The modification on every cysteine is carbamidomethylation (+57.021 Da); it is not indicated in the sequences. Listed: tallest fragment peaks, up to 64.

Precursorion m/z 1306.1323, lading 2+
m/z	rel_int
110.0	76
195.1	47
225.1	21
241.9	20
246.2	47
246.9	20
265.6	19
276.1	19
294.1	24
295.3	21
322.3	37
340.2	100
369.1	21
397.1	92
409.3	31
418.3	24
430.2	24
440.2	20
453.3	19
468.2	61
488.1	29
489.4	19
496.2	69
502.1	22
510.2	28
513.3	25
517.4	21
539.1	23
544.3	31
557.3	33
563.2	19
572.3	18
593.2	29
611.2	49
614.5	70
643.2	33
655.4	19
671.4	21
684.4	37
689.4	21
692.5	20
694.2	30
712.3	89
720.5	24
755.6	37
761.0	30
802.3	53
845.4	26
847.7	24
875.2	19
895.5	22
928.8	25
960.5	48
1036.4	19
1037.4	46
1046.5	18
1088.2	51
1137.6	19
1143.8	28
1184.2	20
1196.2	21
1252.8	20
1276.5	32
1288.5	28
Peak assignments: 246.2: y2 +VK | 418.3: y4 +GD | 614.5: y6 +PV | 802.3: y8 +ST | 960.5: y10 +GT | 845.4: y16^2 | 340.2: b3 +AMH | 397.1: b4 +G | 496.2: b5 +V | 611.2: b6 +D | 712.3: b7 +T | 1037.4: b10 +PID | 593.2: b6-H2O | 369.1: a4 | 468.2: a5 | 110.0: immonium H
Plausible peptides:
1. AMHGVDTPIDYLNSHGTSTPVGDVK 0.99
Mods: none
Elemental formula: C112H175N31O39S
Theoretical neutral mass: 2610.2384 Da
Precursor mass error: +4.5 ppm
Share of listed intensity explained: 43%
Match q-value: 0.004
Observed mass: 2610.250 Da

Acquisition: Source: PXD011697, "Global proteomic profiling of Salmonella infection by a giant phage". This one is from Salmonella phage SPN3US. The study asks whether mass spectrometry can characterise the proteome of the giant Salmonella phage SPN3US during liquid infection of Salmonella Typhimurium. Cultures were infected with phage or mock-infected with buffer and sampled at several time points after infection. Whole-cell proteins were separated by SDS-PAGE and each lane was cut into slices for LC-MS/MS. Conditions of this sample: material: cells; medium: M9CA medium with glucose. The digest was prepared with trypsin. The mass spectrometer was Orbitrap Fusion Lumos. MS2 resolution: low (0.5 m/z tolerance).